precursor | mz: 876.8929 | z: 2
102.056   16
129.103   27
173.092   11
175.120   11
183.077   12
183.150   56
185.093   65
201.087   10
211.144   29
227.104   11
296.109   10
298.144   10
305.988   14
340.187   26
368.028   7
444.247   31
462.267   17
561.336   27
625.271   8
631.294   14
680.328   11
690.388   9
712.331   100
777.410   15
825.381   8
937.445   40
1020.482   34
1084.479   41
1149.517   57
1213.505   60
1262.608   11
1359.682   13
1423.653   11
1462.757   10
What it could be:
1) EAEPIEM(+15.99)C(+57.02)SEVSSIR: 0.99
Error: +0.4 ppm
Intensity explained: 73%
Backbone bonds with an ion: 10 of 14
Taxon: Clostridioides difficile
Residues the ladder does not order: E1-A2, P4-I5, S12-I14
Ion assignments:
mz,ion
712.331,y12++
1213.505,y10+
1149.517,y10-CH4SO+
183.150,int(PI-CO)
1084.479,y9+
937.445,y8+
1020.482,y9-CH4SO+
211.144,int(PI)
561.336,y5+
340.187,int(EPI)
462.267,y4+
102.056,a1+
777.410,y7+
183.077,b2-H2O+
173.092,a2+
175.120,y1+
1262.608,y11-CH4SO+
1423.653,y12+
227.104,int(EP)
201.087,b2+
690.388,y6+

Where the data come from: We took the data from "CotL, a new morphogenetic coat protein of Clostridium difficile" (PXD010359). Species of origin: Clostridioides difficile 630. Experimental condition: strain: 630; material: spores; extract: total spore proteins, urea 8 M. Cleaved with trypsin. Fragmentation: HCD; instrument: Q Exactive HF.